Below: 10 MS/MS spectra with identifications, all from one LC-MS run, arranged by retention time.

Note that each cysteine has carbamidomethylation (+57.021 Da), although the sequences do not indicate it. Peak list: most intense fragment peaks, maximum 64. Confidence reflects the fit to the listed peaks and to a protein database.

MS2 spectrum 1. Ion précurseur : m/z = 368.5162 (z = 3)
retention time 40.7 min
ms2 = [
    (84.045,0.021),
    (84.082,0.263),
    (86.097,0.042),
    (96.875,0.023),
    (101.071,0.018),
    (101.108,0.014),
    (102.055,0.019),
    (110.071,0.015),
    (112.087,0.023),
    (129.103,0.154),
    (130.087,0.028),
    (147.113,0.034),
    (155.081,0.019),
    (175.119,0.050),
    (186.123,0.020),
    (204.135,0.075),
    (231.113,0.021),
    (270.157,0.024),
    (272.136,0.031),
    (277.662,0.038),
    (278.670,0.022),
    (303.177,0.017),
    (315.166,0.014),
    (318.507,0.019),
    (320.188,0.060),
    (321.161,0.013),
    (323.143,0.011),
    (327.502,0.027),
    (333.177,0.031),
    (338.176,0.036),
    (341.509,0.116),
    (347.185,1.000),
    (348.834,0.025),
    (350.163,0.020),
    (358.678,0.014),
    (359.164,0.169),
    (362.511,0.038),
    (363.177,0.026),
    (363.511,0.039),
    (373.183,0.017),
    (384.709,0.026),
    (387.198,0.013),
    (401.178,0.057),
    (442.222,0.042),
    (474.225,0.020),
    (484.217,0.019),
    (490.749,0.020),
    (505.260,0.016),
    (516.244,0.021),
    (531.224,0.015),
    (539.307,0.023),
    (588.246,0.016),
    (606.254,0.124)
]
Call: RDEM(ox)PQRR (confidence 0.90)
Chemical formula: C42H74N18O15S
Precursor mass error: -3.1 ppm
Matched intensity: 47%
Marked peaks:
84.05 Imm-E-H2O
101.07 Imm-Q
102.06 Imm-E
112.09 Imm-R-NH3
175.12 y1
270.16 y4-NH3++
272.14 b2
278.67 y4++
347.19 precursor-CH4SO+++
362.51 precursor-H2O+++
373.18 a3
401.18 b3
442.22 y7-CH4SO++
474.23 y7++
484.22 b4-CH4SO
539.31 y4-NH3

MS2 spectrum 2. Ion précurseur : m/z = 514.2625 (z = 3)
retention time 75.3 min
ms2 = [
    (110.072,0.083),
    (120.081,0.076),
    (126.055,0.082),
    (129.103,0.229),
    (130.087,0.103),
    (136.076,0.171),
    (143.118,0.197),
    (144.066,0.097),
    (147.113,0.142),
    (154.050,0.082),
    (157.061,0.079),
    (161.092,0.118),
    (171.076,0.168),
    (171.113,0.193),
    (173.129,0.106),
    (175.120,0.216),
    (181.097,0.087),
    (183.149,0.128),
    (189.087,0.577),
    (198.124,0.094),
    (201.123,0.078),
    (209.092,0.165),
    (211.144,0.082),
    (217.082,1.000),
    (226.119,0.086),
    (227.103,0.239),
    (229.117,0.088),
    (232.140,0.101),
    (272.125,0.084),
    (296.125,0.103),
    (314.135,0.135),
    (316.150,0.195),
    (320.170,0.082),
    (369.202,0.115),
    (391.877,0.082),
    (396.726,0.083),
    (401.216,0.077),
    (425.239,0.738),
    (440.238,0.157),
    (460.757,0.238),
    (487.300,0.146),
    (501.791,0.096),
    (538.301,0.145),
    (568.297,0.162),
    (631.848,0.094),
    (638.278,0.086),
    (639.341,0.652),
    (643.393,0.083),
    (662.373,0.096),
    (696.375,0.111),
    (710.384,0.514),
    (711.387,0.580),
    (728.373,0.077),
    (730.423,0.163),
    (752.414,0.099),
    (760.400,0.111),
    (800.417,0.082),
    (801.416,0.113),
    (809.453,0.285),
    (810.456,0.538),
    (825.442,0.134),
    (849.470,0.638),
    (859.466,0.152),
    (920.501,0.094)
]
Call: (ac)-TTSSTTAPIAQAHGR (confidence 0.99)
Chemical formula: C63H105N21O24
Precursor mass error: +1.0 ppm
Matched intensity: 32%
Marked peaks:
110.07 Imm-H
144.07 b1
175.12 y1
227.10 b2-H2O
232.14 y2
314.14 b3-H2O
320.17 y6++
369.20 y3
425.24 y8++
440.24 y4
460.76 y9++
568.30 y5
639.34 y6
752.41 y7
849.47 y8
920.50 y9

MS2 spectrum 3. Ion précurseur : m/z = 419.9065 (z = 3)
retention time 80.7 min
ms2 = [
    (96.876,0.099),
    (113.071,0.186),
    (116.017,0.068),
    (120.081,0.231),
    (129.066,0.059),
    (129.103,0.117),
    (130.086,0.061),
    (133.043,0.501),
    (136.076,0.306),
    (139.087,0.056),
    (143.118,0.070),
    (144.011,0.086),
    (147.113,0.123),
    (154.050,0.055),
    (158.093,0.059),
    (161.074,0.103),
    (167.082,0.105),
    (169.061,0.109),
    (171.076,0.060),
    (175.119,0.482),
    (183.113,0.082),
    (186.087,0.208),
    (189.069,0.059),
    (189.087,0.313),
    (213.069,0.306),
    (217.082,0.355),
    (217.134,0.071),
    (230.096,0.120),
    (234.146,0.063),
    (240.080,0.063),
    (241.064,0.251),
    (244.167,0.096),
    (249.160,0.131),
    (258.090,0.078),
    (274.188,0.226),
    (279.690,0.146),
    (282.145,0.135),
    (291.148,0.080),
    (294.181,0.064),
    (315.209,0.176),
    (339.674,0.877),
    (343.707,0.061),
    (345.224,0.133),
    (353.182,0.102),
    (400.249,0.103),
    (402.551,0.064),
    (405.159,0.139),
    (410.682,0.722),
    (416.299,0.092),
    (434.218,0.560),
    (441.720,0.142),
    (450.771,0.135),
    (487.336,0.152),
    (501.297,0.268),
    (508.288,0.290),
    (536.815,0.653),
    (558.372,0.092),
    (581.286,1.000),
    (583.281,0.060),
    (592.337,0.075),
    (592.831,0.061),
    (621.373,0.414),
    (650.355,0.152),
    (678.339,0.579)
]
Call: GQATTLGNALRR (confidence 0.99)
Chemical formula: C51H92N20O17
Precursor mass error: +2.2 ppm
Matched intensity: 17%
Marked peaks:
158.09 a2
169.06 b2-NH3
175.12 y1
186.09 b2
343.71 y6++
400.25 y7++
450.77 y8++
501.30 y9++
536.82 y10++
592.34 y11-NH3++

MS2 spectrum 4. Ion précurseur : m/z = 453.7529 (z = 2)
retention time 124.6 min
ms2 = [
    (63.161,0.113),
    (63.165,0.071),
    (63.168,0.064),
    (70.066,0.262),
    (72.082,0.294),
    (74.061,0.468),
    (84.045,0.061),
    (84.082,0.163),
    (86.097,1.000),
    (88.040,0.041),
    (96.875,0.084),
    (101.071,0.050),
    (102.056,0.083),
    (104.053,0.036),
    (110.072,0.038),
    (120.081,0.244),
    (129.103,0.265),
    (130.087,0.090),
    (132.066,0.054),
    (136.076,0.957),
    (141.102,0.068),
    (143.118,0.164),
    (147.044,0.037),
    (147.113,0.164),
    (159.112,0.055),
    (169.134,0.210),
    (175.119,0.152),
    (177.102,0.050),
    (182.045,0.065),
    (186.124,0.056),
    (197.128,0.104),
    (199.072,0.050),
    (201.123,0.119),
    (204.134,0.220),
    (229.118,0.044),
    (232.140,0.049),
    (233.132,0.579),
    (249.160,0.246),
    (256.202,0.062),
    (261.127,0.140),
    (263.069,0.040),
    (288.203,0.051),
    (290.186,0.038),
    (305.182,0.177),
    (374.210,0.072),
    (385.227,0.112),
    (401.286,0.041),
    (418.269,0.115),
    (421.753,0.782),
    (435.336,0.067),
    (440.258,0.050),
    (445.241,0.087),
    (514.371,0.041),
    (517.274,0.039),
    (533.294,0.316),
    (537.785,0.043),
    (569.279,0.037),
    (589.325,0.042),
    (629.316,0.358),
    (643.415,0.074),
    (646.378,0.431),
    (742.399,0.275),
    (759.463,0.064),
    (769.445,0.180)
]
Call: M(ox)LLDLTGK (confidence 0.99)
Chemical formula: C39H71N9O13S
Precursor mass error: +2.3 ppm
Matched intensity: 52%
Marked peaks:
74.06 Imm-T
84.08 Imm-K-NH3
86.10 Imm-L/I
88.04 Imm-D
104.05 Imm-M
129.10 y1-H2O
130.09 y1-NH3
147.11 y1
186.12 y2-H2O
197.13 b2-CH4SO
201.12 y4-NH3++
204.13 y2
233.13 a2
261.13 b2
305.18 y3
374.21 b3
418.27 y4
421.75 precursor-CH4SO++
445.24 precursor-NH3++
533.29 y5
646.38 y6
759.46 y7

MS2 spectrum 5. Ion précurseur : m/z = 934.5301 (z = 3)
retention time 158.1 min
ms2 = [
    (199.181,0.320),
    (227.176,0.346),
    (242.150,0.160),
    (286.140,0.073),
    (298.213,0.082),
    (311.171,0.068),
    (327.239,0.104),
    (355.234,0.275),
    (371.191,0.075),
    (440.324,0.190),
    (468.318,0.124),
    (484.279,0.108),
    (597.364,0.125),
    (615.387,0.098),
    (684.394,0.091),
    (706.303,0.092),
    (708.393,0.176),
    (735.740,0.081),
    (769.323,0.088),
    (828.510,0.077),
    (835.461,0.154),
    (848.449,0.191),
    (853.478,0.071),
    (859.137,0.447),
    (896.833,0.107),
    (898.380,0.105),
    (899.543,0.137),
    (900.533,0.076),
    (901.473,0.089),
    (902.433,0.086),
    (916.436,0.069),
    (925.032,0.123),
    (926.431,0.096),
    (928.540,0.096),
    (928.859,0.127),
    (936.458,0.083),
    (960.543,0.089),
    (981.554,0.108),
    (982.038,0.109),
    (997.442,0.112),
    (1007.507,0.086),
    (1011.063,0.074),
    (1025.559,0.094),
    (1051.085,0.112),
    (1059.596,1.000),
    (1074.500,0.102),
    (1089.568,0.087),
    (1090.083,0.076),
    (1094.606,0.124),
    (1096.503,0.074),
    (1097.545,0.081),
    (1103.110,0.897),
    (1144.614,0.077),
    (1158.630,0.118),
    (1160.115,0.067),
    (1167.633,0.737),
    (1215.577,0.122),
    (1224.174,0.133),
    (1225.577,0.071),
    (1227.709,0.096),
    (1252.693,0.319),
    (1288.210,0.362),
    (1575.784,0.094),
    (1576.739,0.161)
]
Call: LLAGLESPTAGEIVIGERPVSQVRPGR (confidence 0.90)
Chemical formula: C122H209N37O38
Precursor mass error: +4.5 ppm
Matched intensity: 63%
Marked peaks:
199.18 a2
227.18 b2
242.15 int LAG
286.14 int SPT
298.21 b3
327.24 a4
355.23 b4
371.19 int AGLE
440.32 a5
468.32 b5
597.36 b6
684.39 b7
835.46 y24+++
859.14 y25+++
896.83 y26+++
925.03 y17++
928.86 precursor-NH3+++
960.54 y18++
1011.06 y19++
1051.09 y20-NH3++
1059.60 y20++
1094.61 y21-NH3++
1103.11 y21++
1158.63 y22-H2O++
1167.63 y22++
1224.17 y23++
1288.21 y25++

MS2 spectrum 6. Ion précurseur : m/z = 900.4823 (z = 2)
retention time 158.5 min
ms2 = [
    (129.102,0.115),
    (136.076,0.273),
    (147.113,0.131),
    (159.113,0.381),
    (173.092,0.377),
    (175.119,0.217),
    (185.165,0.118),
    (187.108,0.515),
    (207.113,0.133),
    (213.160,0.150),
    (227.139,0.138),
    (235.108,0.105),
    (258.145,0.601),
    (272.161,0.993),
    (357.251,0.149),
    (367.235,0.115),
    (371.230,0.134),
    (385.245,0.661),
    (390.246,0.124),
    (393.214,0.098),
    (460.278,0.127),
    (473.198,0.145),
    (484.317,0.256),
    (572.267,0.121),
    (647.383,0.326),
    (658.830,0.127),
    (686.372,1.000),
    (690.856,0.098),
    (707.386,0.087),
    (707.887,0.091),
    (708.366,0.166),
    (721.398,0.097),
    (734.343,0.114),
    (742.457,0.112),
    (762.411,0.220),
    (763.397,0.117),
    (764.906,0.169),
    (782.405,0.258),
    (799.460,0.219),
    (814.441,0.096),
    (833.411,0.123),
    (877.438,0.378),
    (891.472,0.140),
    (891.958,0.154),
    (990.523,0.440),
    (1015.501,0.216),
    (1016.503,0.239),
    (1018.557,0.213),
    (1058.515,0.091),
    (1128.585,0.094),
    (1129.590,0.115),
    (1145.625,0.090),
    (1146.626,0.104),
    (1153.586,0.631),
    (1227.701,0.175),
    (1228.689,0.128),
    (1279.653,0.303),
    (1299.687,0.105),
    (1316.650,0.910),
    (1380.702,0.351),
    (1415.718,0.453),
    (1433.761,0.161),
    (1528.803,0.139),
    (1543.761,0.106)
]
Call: TAVIVYYLDDSAVSKR (confidence 0.99)
Chemical formula: C81H130N20O26
Precursor mass error: +2.0 ppm
Matched intensity: 60%
Marked peaks:
136.08 Imm-Y
159.11 int VS-CO
173.09 b2
175.12 y1
185.17 int VI-CO
187.11 int VS
213.16 int VI
258.15 int SAV
272.16 b3
357.25 a4
367.24 b4-H2O
385.25 b4
390.25 y3
484.32 b5
647.38 b6
658.83 y11++
708.37 y12++
762.41 y7
764.91 y13++
814.44 y14++
877.44 y8
891.47 precursor-H2O++
990.52 y9
1153.59 b10
1316.65 y11
1415.72 y12
1528.80 y13

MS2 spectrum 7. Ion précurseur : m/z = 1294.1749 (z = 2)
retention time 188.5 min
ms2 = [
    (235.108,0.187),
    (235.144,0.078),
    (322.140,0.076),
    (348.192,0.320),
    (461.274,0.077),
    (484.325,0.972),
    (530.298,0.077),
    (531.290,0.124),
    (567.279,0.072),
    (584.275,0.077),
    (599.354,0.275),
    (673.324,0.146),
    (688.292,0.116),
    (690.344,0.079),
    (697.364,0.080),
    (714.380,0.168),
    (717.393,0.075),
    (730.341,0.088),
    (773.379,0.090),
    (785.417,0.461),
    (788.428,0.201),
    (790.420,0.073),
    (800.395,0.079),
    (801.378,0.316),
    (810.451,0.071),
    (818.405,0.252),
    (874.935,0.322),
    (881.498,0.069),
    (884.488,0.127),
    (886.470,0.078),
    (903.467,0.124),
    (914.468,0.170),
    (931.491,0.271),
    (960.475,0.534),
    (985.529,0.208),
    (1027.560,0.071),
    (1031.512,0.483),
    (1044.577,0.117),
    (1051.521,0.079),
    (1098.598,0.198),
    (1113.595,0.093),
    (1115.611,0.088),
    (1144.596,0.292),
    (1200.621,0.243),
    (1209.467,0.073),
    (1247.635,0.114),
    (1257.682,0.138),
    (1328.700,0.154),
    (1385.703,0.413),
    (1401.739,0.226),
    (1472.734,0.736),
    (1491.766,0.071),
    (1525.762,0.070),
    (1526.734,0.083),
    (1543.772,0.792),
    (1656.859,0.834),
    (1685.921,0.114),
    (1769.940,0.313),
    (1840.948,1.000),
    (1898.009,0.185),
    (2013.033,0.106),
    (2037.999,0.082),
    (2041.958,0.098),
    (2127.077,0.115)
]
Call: AYILNDGAILASGQSQTVADDPLVR (confidence 0.99)
Chemical formula: C112H183N31O39
Precursor mass error: +2.4 ppm
Matched intensity: 60%
Marked peaks:
235.11 b2
348.19 b3
461.27 b4
484.33 y4
599.35 y5
673.32 b6-NH3
690.34 b6
714.38 y6
730.34 b7-NH3
785.42 y7
800.40 b8-H2O
801.38 b8-NH3
818.41 b8
884.49 y8
914.47 b9-NH3
931.49 b9
985.53 y9
1044.58 b10
1113.60 y10
1115.61 b11
1200.62 y11
1385.70 y13
1472.73 y14
1525.76 y15-H2O
1526.73 y15-NH3
1543.77 y15
1656.86 y16
1769.94 y17
1898.01 y19
2013.03 y20
2127.08 y21

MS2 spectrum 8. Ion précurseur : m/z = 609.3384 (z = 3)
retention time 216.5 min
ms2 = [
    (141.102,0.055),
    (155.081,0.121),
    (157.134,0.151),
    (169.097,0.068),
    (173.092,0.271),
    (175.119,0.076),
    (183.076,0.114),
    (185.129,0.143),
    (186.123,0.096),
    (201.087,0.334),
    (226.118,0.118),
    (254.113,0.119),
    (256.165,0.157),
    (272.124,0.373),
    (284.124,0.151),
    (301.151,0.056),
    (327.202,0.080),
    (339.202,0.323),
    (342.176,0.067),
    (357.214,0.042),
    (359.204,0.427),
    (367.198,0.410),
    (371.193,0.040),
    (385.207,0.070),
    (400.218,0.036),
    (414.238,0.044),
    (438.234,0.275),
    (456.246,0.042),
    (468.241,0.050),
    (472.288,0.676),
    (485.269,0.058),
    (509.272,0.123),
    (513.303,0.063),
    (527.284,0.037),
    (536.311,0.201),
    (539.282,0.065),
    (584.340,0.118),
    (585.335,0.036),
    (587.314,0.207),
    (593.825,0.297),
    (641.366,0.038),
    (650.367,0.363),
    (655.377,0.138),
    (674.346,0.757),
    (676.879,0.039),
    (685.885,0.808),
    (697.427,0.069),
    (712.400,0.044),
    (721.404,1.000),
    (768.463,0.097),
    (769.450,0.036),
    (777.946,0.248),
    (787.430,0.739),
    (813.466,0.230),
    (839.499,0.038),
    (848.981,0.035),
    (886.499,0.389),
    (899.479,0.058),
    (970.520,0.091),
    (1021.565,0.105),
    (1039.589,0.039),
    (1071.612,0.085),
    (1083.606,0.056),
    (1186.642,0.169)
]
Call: GVVEAALDSSLAIARPEK (confidence 0.90)
Chemical formula: C79H136N22O27
Precursor mass error: -0.6 ppm
Matched intensity: 40%
Marked peaks:
254.11 int EAA-H2O
256.17 b3
272.12 int EAA
357.21 a4
367.20 b4-H2O
371.19 int VEAA
385.21 b4
438.23 b5-H2O
456.25 b5
509.27 b6-H2O
527.28 b6
536.31 y10++
593.83 y11++
641.37 y12-H2O++
650.37 y12++
676.88 y13-H2O++
685.89 y13++
712.40 y14-H2O++
721.40 y14++
1071.61 y10
1186.64 y11

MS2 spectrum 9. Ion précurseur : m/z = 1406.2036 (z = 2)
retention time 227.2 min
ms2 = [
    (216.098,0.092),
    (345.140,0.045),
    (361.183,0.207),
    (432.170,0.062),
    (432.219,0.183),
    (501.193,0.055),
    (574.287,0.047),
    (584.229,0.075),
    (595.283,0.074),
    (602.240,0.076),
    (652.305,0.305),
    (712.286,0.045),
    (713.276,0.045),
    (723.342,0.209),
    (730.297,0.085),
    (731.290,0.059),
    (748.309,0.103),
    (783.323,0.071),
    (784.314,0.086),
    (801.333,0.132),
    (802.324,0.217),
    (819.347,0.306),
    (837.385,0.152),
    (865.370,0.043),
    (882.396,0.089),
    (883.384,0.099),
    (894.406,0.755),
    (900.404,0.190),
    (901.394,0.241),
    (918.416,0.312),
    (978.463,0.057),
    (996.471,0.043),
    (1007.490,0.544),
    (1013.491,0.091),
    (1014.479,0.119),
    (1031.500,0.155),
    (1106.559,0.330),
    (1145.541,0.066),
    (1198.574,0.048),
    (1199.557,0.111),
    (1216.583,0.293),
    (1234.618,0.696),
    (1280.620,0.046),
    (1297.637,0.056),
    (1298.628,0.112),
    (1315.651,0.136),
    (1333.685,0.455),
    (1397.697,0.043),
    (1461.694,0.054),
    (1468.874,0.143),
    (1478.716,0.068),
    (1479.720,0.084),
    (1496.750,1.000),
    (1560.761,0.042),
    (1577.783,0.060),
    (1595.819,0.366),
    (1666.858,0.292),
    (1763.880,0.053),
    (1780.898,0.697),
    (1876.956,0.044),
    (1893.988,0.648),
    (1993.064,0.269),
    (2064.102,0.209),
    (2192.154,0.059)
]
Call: NTESSTQAVINAVYVQVLGNAGYAGER (confidence 0.99)
Chemical formula: C120H191N35O43
Precursor mass error: +3.3 ppm
Matched intensity: 92%
Marked peaks:
216.10 b2
345.14 b3
361.18 y3
432.17 b4
432.22 y4
501.19 b5-H2O
595.28 y5
602.24 b6-H2O
652.31 y6
723.34 y7
730.30 b7-H2O
731.29 b7-NH3
748.31 b7
801.33 b8-H2O
802.32 b8-NH3
819.35 b8
837.39 y8
894.41 y9
900.40 b9-H2O
901.39 b9-NH3
918.42 b9
1007.49 y10
1013.49 b10-H2O
1014.48 b10-NH3
1031.50 b10
1106.56 y11
1145.54 b11
1198.57 b12-H2O
1199.56 b12-NH3
1216.58 b12
1234.62 y12
1297.64 b13-H2O
1315.65 b13
1333.69 y13
1397.70 precursor-NH3++
1461.69 b14-NH3
1478.72 b14
1479.72 y14-NH3
1496.75 y14
1560.76 b15-NH3
1577.78 b15
1595.82 y15
1666.86 y16
1763.88 y17-NH3
1780.90 y17
1876.96 y18-NH3
1893.99 y18
1993.06 y19
2064.10 y20
2192.15 y21

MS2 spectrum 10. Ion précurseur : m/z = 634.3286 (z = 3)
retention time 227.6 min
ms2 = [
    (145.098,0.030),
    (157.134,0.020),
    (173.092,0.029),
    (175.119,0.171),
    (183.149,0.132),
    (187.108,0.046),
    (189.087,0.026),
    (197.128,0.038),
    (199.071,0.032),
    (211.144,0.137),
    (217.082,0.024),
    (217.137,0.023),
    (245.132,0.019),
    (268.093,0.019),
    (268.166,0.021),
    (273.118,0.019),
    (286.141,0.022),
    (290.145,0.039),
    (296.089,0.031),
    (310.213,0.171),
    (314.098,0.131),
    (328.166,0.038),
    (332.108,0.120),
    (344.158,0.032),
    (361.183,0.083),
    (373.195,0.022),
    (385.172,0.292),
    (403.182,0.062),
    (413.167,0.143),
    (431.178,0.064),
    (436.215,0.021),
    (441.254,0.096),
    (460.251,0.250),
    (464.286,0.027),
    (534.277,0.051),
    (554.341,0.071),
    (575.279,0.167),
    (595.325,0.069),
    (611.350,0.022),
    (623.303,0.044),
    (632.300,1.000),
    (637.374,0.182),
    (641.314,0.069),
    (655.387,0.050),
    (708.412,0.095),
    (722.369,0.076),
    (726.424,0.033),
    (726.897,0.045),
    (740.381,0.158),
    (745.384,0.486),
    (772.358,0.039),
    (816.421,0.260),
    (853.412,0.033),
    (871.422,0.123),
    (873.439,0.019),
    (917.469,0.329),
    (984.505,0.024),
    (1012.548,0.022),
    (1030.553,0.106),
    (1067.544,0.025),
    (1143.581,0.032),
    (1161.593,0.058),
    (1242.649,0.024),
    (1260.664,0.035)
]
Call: ESDVPIVMLTALGDVADR (confidence 0.99)
Chemical formula: C81H137N21O29S
Precursor mass error: +1.5 ppm
Matched intensity: 83%
Marked peaks:
145.10 int TA-CO
173.09 int TA
175.12 y1
183.15 int PI-CO
189.09 a2
197.13 int VP
199.07 b2-H2O
211.14 int PI
217.08 b2
217.14 int ML-CO
245.13 int ML
273.12 y2-NH3
286.14 int LGD
290.15 y2
310.21 int VPI
314.10 b3-H2O
332.11 b3
344.16 y3-NH3
361.18 y3
373.20 y7++
403.18 a4
413.17 b4-H2O
431.18 b4
441.25 int PIVM
460.25 y4
554.34 int PIVML
575.28 y5
623.30 b6-H2O
632.30 y6
641.31 b6
655.39 int PIVMLT
722.37 b7-H2O
726.90 y14-H2O++
740.38 b7
745.38 y7
816.42 y8
853.41 b8-H2O
871.42 b8
917.47 y9
984.51 b9
1012.55 y10-H2O
1030.55 y10
1067.54 b10-H2O
1143.58 y11-H2O
1161.59 y11
1242.65 y12-H2O
1260.66 y12

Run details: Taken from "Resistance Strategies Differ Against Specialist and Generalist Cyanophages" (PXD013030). The peptides result from digestion with trypsin. Which instrument and fragmentation? Q Exactive and HCD.